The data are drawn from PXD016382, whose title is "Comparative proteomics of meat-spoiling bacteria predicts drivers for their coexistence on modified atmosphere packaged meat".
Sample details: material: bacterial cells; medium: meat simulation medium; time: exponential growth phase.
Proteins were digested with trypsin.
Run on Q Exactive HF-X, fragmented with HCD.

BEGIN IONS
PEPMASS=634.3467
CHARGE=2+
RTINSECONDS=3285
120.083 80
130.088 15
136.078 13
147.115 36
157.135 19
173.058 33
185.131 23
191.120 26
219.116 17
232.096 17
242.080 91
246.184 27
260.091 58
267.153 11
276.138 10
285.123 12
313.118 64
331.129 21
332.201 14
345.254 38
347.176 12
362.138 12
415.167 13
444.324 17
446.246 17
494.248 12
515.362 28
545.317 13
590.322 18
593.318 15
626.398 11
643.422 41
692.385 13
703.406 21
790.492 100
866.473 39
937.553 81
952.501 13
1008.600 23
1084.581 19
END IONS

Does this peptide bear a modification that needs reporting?
No modifications to list.

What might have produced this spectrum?
DGSAFFQAVVVK (99%)

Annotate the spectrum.
790.492 y7 | 242.080 b3-H2O | 120.083 F immonium | 313.118 b4-H2O | 260.091 b3 | 643.422 y6 | 345.254 y3 | 147.115 y1 | 173.058 b2 | 515.362 y5 | 246.184 y2 | 191.120 int. AF-CO | 1008.600 y9 | 331.129 b4 | 219.116 int. AF | 232.096 a3 | 444.324 y4 | 446.246 int. FQAV | 130.088 y1-NH3 | 347.176 int. FQA | 494.248 int. AFFQ | 626.398 y6-NH3 | 276.138 int. FQ